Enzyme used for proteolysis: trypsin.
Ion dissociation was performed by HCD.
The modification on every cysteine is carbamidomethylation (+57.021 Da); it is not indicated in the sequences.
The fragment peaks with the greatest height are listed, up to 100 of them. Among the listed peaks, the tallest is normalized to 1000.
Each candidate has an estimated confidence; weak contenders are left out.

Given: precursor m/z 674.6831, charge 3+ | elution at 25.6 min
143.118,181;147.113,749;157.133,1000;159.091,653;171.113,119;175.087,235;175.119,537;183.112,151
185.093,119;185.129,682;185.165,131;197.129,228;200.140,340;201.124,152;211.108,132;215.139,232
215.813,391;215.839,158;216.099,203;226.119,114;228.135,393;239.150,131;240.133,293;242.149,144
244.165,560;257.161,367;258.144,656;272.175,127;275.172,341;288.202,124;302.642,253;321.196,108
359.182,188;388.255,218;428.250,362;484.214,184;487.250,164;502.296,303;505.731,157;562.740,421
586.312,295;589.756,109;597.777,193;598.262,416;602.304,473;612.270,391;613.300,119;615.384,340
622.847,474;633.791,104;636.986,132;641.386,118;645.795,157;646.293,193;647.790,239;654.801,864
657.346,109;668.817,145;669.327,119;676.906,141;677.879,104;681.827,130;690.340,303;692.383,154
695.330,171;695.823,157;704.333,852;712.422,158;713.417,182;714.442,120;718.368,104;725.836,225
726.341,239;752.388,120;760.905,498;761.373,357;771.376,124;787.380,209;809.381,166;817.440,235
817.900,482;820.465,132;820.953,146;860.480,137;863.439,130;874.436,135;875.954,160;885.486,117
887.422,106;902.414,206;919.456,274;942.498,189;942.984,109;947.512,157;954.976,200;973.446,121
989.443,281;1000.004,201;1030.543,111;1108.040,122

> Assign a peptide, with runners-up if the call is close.
LASDDHGRDLNNVINIQK - 0.99

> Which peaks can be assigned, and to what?
y1+ 147.113, y2+ 275.172, y3+ 388.255, y4+ 502.296, y5+ 615.384, y6+ 714.442, y12++ 692.383, y13++ 760.905, y15++ 875.954, y16++ 919.456, y17++ 954.976, y17+++ 636.986, b2+ 185.129, b9++ 484.214, b11++ 597.777, b12++ 654.801, b13++ 704.333, b15++ 817.900, b16++ 874.436, y2-H2O+ 257.161, y2-NH3+ 258.144, b12-H2O++ 645.795, b12-NH3++ 646.293, b13-H2O++ 695.330, b13-NH3++ 695.823, b15-NH3++ 809.381, a2+ 157.133, a3+ 244.165